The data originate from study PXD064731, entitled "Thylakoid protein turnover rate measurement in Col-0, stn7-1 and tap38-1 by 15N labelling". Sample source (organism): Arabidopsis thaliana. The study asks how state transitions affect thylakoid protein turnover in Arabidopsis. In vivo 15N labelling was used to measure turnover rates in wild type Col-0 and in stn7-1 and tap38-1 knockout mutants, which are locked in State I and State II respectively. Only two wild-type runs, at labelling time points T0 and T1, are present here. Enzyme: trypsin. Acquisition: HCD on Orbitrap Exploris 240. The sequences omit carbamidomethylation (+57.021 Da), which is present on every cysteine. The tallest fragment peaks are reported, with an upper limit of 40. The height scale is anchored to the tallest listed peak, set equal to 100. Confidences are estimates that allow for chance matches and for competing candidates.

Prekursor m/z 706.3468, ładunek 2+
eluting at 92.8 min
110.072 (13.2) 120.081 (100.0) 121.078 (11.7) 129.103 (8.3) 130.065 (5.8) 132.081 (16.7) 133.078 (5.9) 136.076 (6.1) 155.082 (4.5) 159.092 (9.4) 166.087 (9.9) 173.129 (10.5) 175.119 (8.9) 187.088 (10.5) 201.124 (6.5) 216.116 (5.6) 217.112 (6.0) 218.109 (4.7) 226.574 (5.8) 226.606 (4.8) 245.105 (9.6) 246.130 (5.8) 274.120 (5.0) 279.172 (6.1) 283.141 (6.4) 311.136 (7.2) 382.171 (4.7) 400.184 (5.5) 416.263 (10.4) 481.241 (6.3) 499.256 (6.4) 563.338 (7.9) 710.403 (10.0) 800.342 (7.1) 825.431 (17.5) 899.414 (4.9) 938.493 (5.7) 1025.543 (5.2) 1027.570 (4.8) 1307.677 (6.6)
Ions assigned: immonium F (120.081), y1 (166.087), b3-H2O (311.136), b8 (800.342), b5 (499.256), b5-H2O (481.241), y2 (279.172), b4 (400.184), b9 (899.414), b4-H2O (382.171)
Best match: EAQAVADDVFSLF [near certain, 99%]
Modifications: none; Elemental formula: C64H94N14O22; Share of listed intensity explained: 40%; Cleavage: one end was not made by the enzyme; Stretches of unproven order: E1-A4, A6-D8, F10-S11